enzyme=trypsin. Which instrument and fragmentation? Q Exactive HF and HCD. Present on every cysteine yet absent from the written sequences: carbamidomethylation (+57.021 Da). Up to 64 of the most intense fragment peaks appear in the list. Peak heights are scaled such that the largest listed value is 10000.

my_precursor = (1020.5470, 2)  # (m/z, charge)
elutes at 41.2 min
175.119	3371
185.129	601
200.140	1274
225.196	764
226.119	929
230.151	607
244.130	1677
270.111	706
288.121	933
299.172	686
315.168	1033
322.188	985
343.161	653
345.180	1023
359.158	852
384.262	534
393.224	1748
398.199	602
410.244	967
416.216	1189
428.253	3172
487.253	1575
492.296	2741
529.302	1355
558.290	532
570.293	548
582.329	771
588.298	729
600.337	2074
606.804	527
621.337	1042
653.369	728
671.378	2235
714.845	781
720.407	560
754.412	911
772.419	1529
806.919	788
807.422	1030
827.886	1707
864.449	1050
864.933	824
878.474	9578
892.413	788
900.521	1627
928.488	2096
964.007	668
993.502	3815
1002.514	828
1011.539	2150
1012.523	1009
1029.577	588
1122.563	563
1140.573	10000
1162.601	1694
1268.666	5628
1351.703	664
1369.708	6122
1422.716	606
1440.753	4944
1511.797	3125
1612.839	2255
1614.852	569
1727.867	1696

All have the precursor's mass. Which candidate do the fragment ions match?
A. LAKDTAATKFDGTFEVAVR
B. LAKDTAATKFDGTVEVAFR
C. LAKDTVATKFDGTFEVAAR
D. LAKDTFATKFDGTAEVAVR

Which one? B, LAKDTAATKFDGTVEVAFR. In terms of matched b and y ions, the counts are 23 for A, 27 for B, 11 for C and 11 for D.

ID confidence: confident
Peak assignments: 175.119 y(1), 322.188 y(2), 393.224 y(3), 492.296 y(4), 621.337 y(5), 720.407 y(6), 878.474 y(8), 993.502 y(9), 1140.573 y(10), 1268.666 y(11), 1369.708 y(12), 1440.753 y(13), 1511.797 y(14), 1612.839 y(15), 806.919 y(15)++, 1727.867 y(16), 864.449 y(16)++, 928.488 y(17)++, 964.007 y(18)++, 185.129 b(2), 428.253 b(4), 529.302 b(5), 600.337 b(6), 671.378 b(7), 772.419 b(8), 900.521 b(9), 1162.601 b(11), 1122.563 y(10)-H2O, 1351.703 y(12)-H2O, 410.244 b(4)-H2O, 582.329 b(6)-H2O, 653.369 b(7)-H2O, 754.412 b(8)-H2O, 1029.577 b(10)-H2O, 1011.539 precursor-H2O++, 200.140 internal AK, 230.151 internal TK, 244.130 internal KD, 270.111 internal DTA-H2O, 288.121 internal DTA, 315.168 internal AKD, 345.180 internal KDT, 359.158 internal DTAA, 416.216 internal AKDT, 807.422 y(15)++ isotope